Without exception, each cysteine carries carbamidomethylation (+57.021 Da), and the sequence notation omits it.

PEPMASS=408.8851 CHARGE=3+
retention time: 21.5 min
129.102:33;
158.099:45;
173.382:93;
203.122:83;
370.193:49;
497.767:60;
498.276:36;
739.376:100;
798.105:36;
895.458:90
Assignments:
- y6, 739.376
- y6 2+, 370.193
- y8, 895.458
- y9 2+, 497.767
- y1-H2O, 129.102
- a2, 203.122
Shortlist: {"MVVGVSEGYRK": "85%"}
Mods: none; Elemental formula: C53H89N15O16S; Calculated monoisotopic mass: 1223.6332 Da; Precursor mass error: +0.2 ppm; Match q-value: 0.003; Source protein: Large ribosomal subunit protein uL6 (rplF, A0A0D8FYR3); Position in protein: 75-85; Protein's organism: Ferrimicrobium acidiphilum; Measured neutral mass: 1223.633 Da; Stretches of unproven order: M1-V2, G4-V5, S6-K11

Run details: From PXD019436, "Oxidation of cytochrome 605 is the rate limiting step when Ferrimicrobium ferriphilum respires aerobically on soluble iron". Species of origin: Ferrimicrobium acidiphilum DSM 19497. Sample conditions: strain: DSM 19497; material: cells. Proteins were subjected to digestion with trypsin. The measurements used Orbitrap Fusion as the mass spectrometer and HCD for fragmentation.